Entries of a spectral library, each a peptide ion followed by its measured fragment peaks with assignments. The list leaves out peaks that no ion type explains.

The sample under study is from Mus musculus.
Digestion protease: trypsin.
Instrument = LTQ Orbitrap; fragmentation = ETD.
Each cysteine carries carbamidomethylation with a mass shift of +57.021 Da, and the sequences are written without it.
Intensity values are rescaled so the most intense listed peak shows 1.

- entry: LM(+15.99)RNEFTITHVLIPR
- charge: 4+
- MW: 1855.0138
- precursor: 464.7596
MZ  I  ion
159.100  0.550  z1
175.119  0.095  y1
278.153  0.377  c2
369.237  0.077  z3
410.251  0.069  z7^2
434.254  1.000  c3
466.793  0.174  z8^2
482.320  0.445  z4
517.317  0.637  z9^2
548.297  0.920  c4
576.311  0.083  z14^3
581.389  0.294  z5
590.851  0.482  z10^2
638.826  0.423  c10^2
655.372  0.995  z11^2
677.339  0.576  c5
688.360  0.500  c11^2
712.394  0.922  z12^2
790.444  0.474  z13^2
824.407  0.672  c6
849.970  0.861  c14^2
933.586  0.068  z8+H
1033.626  0.097  z9
1034.634  0.241  z9+H
1038.538  0.114  c8
1139.585  0.071  c9
1180.695  0.074  z10
1181.701  0.216  z10+H
1310.744  0.433  z11+H
1375.703  0.092  c11
1376.715  0.124  c11 isotope
1423.782  0.086  z12
1424.786  0.440  z12+H
1580.886  0.205  z13+H
P(correct): 99%